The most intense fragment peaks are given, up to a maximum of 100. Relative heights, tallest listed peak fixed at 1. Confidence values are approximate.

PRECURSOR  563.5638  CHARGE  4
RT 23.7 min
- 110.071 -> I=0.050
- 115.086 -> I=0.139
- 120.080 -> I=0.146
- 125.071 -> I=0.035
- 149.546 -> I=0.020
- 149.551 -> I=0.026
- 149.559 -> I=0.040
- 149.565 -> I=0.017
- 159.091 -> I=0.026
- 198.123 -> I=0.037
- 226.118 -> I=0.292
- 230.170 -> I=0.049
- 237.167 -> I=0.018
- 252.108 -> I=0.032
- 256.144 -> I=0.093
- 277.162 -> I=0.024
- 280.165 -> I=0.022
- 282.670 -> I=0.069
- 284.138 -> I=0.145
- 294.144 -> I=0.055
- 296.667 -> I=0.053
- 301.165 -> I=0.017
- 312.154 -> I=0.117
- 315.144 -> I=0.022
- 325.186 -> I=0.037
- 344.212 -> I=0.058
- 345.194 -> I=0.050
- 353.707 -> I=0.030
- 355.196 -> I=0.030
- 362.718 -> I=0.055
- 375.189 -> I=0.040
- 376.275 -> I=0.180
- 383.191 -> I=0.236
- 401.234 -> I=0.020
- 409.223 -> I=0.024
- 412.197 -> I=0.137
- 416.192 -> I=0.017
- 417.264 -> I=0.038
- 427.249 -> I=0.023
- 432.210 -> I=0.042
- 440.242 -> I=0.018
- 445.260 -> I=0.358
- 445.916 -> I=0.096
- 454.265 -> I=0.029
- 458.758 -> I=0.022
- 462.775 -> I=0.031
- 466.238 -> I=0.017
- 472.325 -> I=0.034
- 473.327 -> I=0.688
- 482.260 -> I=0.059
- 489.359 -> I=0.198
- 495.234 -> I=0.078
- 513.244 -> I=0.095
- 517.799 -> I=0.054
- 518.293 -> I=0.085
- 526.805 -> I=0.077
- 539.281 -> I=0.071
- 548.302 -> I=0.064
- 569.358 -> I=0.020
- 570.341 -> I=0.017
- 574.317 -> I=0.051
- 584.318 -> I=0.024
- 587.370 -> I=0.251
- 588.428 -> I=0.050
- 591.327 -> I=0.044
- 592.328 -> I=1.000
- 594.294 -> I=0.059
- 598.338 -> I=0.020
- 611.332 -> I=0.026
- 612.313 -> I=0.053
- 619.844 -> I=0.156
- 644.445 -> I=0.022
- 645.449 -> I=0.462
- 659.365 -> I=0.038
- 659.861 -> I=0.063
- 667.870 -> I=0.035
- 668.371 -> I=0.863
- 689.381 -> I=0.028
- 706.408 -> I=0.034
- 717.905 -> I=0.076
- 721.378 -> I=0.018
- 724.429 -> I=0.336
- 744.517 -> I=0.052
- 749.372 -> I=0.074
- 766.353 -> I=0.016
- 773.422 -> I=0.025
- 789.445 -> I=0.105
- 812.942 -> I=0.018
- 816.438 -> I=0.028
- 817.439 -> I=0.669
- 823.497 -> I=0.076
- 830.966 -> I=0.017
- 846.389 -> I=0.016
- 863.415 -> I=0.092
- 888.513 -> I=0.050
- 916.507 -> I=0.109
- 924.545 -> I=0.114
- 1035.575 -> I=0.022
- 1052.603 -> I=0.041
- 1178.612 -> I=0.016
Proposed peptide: [+229.1629]-NTFPQVPWQTVHNPK[+229.1629], very strong
PTMs: a TMT 6/10/11-plex tag on the N-terminus and a TMT 6/10/11-plex tag on K15
Elemental formula: C99[13C]8H161N25[15N]2O26
Theoretical neutral mass: 2250.2315 Da
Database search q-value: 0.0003
From protein: Delta(24(24(1)))-sterol reductase (CTHT_0066940, G0SGN2)
Location: 460-474
Taxon: Chaetomium thermophilum
Assignments: {"592.328": "b3+", "668.371": "y9++", "473.327": "y2+", "817.439": "b5+", "445.260": "b2+", "724.429": "y4+", "226.118": "internal PQ", "587.370": "y3+", "376.275": "y1+", "619.844": "y8++", "120.080": "imm. F", "284.138": "internal PW", "412.197": "internal PWQ", "924.545": "y6+", "916.507": "b6+", "789.445": "a5+", "445.916": "y9+++", "513.244": "internal PWQT", "256.144": "internal PW-CO", "518.293": "y7-NH3++", "526.805": "y7++", "823.497": "y5+", "717.905": "y10++", "749.372": "internal PWQTVH", "659.861": "y9-NH3++", "344.212": "b1+", "362.718": "y4++", "517.799": "y7-H2O++", "612.313": "internal PWQTV", "574.317": "b3-H2O+", "110.071": "imm. H", "888.513": "a6+", "230.170": "whole tag", "1052.603": "y7+", "659.365": "y9-H2O++", "417.264": "a2+", "198.123": "internal PQ-CO", "325.186": "internal PQV", "252.108": "internal HN", "462.775": "y6++", "454.265": "y6-NH3++", "689.381": "b4+", "611.332": "y8-NH3++", "159.091": "imm. W", "773.422": "y11-NH3++", "427.249": "b2-H2O+", "1035.575": "y7-NH3+", "315.144": "internal WQ", "569.358": "y3-H2O+", "237.167": "y2++", "570.341": "y3-NH3+", "466.238": "internal QTVH", "416.192": "internal WQT"}

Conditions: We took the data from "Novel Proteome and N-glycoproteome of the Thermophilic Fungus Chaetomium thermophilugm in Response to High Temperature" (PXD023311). This sample is of Thermochaetoides thermophila origin. Experimental condition: strain: CGMCC 3.17990; material: mycelium; medium: CCM medium; time: 3 days growth; temperature: 30, 50 and 55 °C mixed in one TMT set; fraction: 7. Peptides were produced with trypsin as the protease. Fragmentation: HCD; instrument: Q Exactive Plus.